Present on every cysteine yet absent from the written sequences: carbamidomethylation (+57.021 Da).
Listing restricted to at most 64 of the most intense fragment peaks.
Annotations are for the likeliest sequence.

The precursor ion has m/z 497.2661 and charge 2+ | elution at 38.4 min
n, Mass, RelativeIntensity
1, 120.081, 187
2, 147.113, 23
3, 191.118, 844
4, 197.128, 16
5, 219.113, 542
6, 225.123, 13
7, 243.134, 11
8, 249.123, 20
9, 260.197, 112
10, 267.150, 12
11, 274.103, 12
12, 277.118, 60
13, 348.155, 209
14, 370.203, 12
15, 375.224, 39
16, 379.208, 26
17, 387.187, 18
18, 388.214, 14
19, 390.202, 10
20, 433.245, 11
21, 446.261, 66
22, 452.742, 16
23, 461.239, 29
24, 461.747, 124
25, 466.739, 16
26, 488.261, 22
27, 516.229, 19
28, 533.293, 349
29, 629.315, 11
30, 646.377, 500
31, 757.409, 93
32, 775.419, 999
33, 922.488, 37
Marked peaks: immonium F at 120.08, y1 at 147.11, a2 at 191.12, b2 at 219.11, int EL-H2O at 225.12, int EL at 243.13, int FE-CO at 249.12, y2 at 260.20, y5++ at 267.15, int SAD at 274.10, int FE at 277.12, b3 at 348.16, y3 at 375.22, y7-H2O++ at 379.21, int LSAD at 387.19, y7++ at 388.21, int FEL at 390.20, a4 at 433.25, y4 at 446.26, y8-H2O++ at 452.74, b4 at 461.24, y8++ at 461.75, precursor-H2O++ at 488.26, y5 at 533.29, y6 at 646.38, y7-H2O at 757.41, y7 at 775.42, y8 at 922.49
Assignment: AFELSADLK
Chance of being right: 99%
PTMs: none | Error: -0.2 ppm | Matched intensity: 98% | Bonds covered: 8 of 8 | Neutral mass: 992.518 Da | Order not shown by the fragments: none

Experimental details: Sample details: run type: standard. Precursors were fragmented using HCD. Material: synthetic peptides.